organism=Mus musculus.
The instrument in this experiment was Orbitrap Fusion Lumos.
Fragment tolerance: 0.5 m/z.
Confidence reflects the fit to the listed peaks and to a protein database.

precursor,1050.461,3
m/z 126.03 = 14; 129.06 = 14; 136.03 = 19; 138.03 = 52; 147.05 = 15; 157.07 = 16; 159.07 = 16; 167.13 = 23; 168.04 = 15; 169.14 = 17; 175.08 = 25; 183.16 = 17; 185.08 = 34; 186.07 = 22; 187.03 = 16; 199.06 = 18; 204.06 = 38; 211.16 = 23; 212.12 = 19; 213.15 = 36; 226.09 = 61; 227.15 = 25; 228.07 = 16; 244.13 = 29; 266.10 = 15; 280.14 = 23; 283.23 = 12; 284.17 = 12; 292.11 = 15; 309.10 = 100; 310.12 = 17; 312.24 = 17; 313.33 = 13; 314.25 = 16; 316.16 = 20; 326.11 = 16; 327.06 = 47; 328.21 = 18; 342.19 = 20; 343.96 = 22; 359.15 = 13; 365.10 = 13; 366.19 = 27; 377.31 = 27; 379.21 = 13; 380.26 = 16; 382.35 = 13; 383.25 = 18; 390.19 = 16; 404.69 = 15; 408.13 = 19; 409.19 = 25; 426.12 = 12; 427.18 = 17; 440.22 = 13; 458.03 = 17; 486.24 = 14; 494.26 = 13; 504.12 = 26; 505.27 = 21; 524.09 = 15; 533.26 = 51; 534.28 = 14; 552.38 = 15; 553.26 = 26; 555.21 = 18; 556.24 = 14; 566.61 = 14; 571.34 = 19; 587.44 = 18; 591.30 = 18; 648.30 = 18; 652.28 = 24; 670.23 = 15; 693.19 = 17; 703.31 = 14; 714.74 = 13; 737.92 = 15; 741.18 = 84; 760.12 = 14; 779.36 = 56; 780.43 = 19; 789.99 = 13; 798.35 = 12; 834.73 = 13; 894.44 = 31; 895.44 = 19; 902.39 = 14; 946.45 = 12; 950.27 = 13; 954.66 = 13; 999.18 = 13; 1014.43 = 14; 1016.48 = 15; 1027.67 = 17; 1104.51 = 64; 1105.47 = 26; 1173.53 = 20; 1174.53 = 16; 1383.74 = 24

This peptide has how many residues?
28 amino acid residues.

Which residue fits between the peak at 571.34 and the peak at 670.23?
The spacing comes out at 98.89. That corresponds to valine (V), residue mass 99.07.

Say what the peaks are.
157.07  y1-H2O
175.08  y1
342.19  b3
390.19  y6 2+
533.26  y4
534.28  y4 isotope
553.26  b5-H2O
571.34  b5
648.30  y5
652.28  b6-H2O
670.23  b6
741.18  y12 2+ or y13-H3PO4 2+
779.36  y6
780.43  y6 isotope
789.99  y13 2+
894.44  y7
895.44  y7 isotope
1104.51  y9
1105.47  y9 isotope
1173.53  y10-H3PO4
1174.53  y10-H3PO4 isotope
1383.74  y12-H3PO4

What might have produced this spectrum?
DEPQTVPDVPSFGDSPPLS(+79.97)PIDMDTQER (98%)

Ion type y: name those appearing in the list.
y1, y4, y5, y6, y7, y9 and y13.